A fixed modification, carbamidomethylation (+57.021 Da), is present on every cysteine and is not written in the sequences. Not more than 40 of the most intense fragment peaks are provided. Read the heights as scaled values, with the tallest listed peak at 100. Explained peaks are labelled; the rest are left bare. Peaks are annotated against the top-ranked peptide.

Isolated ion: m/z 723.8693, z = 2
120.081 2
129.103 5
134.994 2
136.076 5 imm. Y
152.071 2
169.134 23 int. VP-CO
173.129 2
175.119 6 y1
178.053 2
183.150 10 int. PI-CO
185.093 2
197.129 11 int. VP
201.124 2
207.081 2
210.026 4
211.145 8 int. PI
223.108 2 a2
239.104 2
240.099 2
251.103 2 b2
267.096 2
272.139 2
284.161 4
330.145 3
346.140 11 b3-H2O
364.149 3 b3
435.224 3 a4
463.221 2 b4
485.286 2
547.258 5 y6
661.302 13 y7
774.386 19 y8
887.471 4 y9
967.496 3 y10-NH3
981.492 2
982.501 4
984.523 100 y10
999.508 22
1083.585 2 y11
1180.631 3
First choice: YSP[+15.9949]VPIINGGNGSR
ID confidence: likely

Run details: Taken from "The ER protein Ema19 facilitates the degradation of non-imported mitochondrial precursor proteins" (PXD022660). The study covers Chlamydomonas reinhardtii and Saccharomyces cerevisiae. The sample: material: cell lysate; medium: full medium with 2% glucose; extract: GFP-Trap co-immunoprecipitation, on-bead tryptic digest. Digest: trypsin. Run on Q Exactive HF. Where isotope peaks gave a fragment's charge, it was converted to its singly charged m/z.